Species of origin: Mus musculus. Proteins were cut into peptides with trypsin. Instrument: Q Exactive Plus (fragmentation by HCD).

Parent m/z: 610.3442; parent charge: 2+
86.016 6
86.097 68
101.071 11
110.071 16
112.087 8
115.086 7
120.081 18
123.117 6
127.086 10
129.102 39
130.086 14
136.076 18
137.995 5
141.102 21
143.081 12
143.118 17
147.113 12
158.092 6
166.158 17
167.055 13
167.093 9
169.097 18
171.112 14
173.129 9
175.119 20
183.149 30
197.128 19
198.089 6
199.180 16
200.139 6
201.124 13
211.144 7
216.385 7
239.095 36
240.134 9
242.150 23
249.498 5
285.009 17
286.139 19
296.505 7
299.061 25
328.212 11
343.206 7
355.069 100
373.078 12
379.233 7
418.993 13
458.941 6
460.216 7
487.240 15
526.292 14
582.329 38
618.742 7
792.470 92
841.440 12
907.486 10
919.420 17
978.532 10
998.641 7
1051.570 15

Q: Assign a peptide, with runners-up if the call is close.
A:
#1 AAVADPIPAAPAR [0.99]

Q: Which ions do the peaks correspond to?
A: immonium L/I 86.10, immonium R-NH3 112.09, a2 115.09, b2 143.08, y1-NH3 158.09, y1 175.12, int(PAA) 240.13, b3 242.15, int(VAD) 286.14, y3 343.21, int(PIPA) 379.23, y6 582.33, y8 792.47, y9 907.49, y10 978.53

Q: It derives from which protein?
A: Alpha-tubulin N-acetyltransferase 1 (Atat1, Q8K341), residues 209 to 221.

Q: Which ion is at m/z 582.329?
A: m/z 582.329 is assigned as y6, that is, the last 6 residues (PAAPAR), charge 1+.

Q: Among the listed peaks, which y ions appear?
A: y1, y3, y6, y8, y9 and y10.

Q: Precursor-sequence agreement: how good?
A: m/z calculated: 610.3433. Resulting error: +1.5 ppm.